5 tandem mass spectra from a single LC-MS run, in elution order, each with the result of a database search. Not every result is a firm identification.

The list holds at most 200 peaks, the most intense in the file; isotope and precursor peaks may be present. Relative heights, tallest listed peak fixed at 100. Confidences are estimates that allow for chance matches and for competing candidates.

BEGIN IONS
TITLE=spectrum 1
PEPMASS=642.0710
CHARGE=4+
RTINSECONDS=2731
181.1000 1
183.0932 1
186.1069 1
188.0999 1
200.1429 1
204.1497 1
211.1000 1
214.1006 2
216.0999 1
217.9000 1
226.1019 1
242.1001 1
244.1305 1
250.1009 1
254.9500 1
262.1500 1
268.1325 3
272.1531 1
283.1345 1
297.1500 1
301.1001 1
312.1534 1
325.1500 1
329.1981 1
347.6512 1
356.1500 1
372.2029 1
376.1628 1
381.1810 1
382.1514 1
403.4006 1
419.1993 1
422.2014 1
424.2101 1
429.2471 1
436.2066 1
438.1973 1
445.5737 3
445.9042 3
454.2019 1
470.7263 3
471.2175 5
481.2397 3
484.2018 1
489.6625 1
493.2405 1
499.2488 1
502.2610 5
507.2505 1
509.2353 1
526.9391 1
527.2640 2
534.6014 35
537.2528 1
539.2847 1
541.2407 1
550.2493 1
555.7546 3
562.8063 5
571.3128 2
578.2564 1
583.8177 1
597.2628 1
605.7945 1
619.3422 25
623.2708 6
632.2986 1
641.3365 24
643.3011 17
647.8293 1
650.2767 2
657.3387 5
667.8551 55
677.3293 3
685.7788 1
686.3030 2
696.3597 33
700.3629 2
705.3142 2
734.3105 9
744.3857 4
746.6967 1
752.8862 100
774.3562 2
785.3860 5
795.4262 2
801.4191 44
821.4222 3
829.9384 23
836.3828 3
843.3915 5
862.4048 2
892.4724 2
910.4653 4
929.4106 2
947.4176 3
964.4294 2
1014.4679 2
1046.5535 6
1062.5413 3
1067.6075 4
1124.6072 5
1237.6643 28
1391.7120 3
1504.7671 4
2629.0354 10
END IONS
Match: unknown

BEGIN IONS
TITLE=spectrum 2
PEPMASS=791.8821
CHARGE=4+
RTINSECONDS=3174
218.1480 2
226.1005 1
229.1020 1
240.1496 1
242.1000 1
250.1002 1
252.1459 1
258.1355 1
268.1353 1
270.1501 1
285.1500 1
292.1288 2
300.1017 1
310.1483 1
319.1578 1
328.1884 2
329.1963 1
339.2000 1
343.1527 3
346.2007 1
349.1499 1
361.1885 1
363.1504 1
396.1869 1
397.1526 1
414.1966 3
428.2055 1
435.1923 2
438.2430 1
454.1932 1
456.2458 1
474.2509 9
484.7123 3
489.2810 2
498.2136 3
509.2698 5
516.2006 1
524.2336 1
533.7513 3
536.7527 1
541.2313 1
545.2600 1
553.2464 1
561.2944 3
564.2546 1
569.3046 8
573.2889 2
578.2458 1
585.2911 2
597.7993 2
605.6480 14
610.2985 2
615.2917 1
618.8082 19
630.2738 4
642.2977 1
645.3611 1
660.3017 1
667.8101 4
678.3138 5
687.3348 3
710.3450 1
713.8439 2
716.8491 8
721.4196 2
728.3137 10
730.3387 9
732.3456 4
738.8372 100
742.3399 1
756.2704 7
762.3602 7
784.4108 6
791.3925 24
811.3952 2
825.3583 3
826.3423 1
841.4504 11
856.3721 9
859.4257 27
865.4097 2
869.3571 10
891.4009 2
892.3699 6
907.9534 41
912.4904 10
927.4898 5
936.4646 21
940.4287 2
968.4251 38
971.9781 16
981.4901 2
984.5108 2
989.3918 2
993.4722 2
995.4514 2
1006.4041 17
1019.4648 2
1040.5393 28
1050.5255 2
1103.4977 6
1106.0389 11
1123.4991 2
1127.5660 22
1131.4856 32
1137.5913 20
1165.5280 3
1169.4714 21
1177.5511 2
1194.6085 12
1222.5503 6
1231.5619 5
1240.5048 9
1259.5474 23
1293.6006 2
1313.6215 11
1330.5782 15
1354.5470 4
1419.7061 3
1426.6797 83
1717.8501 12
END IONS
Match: GAP(ox)GEKGEGGPP(ox)GVAGPPGGSGPAGPP(ox)GPQGVKGER
Confidence: doubtful, 35%
Other candidates: another sequence or form, leaning, 65%
Peak assignments:
ion	m/z
y20++	907.95
y10	1040.54
y19++	859.43
y21++	936.46
y11	1137.59
y22++	971.98
y20+++	605.65
y12	1194.61
y19	1717.85
b10	856.37
y11++	569.30
b14	1222.55
y9	927.49
b12++	533.75
y15	1419.71
b15	1293.60
y19+++	573.29
b13	1123.50
y12++	597.80
y4	489.28
b13-H2O++	553.25
y6	645.36
b8	742.34
y3	361.19
int. P(ox)GPQ	396.19
b8-NH3++	363.15

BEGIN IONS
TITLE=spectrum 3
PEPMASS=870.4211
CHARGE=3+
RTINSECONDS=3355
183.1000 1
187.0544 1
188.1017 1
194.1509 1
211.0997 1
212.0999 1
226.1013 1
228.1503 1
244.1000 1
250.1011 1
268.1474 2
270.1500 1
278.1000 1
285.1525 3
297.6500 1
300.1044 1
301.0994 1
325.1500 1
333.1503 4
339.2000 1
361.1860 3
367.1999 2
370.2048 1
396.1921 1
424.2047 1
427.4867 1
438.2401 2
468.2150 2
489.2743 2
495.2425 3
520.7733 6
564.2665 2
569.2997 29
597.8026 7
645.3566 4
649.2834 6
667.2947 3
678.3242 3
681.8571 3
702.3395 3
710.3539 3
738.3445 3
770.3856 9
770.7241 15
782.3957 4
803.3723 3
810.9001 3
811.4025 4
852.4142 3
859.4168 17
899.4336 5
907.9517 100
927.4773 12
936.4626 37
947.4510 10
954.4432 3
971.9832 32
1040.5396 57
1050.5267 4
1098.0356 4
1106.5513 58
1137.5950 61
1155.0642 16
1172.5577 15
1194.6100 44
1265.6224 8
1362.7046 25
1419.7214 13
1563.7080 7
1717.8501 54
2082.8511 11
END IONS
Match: GEGGPP(ox)GVAGPPGGSGPAGPP(ox)GPQGVKGER
Confidence: leaning, 70%
Other candidates: another sequence or form, doubtful, 30%
Peak assignments:
ion	m/z
y20++	907.95
y11	1137.60
y25++	1106.55
y10	1040.54
y19	1717.85
y12	1194.61
y21++	936.46
y22++	971.98
y11++	569.30
y14	1362.70
y19++	859.42
y26++	1155.06
y15	1419.72
y12++	597.80
y10++	520.77
b8-H2O	649.28
y20-NH3++	899.43
y6	645.36
y18++ 13C	811.40
y25-NH3++	1098.04
y17++	782.40
y3	361.19
b8	667.29
y14++	681.86
b9	738.34
y18++	810.90
int. QGV	285.15
y4	489.27
int. GGPP(ox)	325.15
int. GGP	212.10

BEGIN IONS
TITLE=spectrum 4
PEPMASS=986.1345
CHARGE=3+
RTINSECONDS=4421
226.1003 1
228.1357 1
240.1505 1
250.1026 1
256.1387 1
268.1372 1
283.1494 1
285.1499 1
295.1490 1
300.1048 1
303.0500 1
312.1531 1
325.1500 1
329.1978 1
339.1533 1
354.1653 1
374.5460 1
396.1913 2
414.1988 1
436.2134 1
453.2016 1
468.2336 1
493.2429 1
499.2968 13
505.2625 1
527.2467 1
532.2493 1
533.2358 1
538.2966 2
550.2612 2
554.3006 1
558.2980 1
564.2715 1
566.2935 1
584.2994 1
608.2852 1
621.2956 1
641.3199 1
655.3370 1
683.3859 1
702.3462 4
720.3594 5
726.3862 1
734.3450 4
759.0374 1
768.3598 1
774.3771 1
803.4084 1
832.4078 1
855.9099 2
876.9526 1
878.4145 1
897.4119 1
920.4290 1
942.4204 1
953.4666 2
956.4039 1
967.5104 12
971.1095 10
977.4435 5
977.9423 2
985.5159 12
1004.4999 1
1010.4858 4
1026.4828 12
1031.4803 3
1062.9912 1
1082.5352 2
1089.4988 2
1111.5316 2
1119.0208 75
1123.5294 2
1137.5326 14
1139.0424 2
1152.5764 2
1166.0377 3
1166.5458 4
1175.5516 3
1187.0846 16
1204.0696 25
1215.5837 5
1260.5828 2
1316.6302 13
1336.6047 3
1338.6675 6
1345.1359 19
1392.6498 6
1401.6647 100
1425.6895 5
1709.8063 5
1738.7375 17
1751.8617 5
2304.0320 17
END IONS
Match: GPP(ox)GPQGLP(ox)GLAGTAGEP(ox)GRDGNPGSDGLPGR
Confidence: tentative, 40%
Other candidates: another sequence or form, tentative, 60%
Peak assignments:
ion	m/z
y30++	1401.66
y24++	1119.02
y26++	1204.07
y29++	1345.14
y28++	1316.63
y5	499.30
y11	1026.48
y30-H2O++	1392.65
y21++	977.44
b14-NH3	1215.58
b8	720.36
y15++	734.35
b8-H2O	702.35
y25-H2O++	1166.55
y14-H2O	1336.60
y25++	1175.55
y21++ 13C	977.94
b6	550.26
b6-NH3	533.24
b4	325.15
int. P(ox)GPQG	453.20
b6-H2O	532.25

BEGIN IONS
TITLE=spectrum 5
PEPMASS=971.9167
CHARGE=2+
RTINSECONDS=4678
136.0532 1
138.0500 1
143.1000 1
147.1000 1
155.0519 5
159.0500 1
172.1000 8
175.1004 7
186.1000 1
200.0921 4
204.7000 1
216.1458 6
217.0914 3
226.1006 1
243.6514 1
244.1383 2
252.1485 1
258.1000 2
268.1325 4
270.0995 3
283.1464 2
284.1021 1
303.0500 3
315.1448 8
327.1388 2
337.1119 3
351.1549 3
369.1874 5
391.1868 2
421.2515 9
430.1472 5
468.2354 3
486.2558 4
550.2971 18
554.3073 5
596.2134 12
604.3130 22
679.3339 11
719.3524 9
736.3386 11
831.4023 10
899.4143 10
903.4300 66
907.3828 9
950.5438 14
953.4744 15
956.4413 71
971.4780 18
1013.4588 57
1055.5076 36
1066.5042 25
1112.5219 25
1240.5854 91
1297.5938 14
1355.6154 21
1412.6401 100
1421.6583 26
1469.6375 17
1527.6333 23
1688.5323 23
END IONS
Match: (cam)-AADTDGDGQVNYEEFVR
Confidence: tentative, 55%
Other candidates: AAD(cam)TDGDGQVNYEEFVR, doubtful, 10%; AADTD(cam)GDGQVNYEEFVR, doubtful, 5%; another sequence or form, doubtful, 30%
The peaks do not settle the modification site.
Peak assignments (top candidate):
ion	m/z
y12	1412.64
y10	1240.59
y7	956.44
y8	1055.51
y11	1355.62
y4	550.30
y5	679.33
y3	421.25

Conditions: Taxonomy: Homo sapiens. The study profiles the proteome of cutaneous squamous cell carcinoma against normal skin using formalin-fixed paraffin-embedded, laser-capture microdissected tissue. Tumor and matched normal skin from the same patients were analysed by label-free LC-MS/MS, and the altered proteins were checked against public protein and gene expression databases. Sample details: material: skin tissue, formalin-fixed paraffin-embedded, laser-capture microdissected; clinical group: cutaneous squamous cell carcinoma tumor. enzyme=trypsin. Mass spectrometer: LTQ Orbitrap.